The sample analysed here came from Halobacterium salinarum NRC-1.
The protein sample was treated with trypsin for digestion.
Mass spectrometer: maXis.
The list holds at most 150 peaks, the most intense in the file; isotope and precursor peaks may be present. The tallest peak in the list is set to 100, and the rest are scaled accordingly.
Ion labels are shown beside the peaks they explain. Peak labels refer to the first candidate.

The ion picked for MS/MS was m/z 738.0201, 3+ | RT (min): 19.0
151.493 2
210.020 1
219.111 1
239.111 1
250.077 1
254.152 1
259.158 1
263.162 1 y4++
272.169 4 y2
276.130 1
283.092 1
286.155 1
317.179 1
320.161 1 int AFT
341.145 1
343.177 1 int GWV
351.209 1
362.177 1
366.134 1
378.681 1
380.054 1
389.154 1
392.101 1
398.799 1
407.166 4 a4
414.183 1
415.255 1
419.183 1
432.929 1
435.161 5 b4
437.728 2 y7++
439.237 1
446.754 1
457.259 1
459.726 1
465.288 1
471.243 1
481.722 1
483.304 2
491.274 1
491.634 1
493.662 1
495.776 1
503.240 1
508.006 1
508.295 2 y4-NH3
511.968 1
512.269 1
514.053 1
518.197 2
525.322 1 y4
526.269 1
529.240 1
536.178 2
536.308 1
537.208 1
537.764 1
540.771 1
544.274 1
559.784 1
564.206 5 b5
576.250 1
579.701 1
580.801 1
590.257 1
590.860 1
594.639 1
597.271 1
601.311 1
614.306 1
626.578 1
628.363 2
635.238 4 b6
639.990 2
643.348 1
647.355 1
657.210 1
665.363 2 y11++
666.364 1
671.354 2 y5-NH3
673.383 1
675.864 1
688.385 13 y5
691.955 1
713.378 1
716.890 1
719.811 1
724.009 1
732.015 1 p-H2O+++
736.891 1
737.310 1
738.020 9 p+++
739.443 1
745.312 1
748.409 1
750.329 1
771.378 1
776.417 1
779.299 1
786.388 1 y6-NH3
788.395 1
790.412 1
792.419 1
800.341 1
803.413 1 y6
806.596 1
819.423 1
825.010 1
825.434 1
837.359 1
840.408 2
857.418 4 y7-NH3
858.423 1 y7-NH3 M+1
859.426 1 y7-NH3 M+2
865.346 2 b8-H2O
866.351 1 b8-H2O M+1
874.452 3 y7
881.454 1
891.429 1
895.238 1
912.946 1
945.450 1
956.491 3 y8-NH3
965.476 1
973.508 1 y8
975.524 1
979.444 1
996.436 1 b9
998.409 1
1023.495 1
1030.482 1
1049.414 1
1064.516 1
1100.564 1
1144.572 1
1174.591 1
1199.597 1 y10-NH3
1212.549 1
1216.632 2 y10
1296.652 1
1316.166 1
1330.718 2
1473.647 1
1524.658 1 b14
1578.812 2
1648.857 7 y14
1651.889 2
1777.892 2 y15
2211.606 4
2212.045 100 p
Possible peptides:
- [Gln->pyro-Glu]-QGEHEAFTLGWVADYPRPR (high, 99%)
Mods: cyclisation to pyroglutamate on the N-terminus
Elemental formula: C101H142N28O29
Calculated monoisotopic mass: 2211.0498 Da
Error: -5.1 ppm
Intensity explained: 64%
Neutral mass: 2211.038 Da
Stretches of unproven order: Q1-H4, F7-T8, G10-W11, P16-R17, P18-R19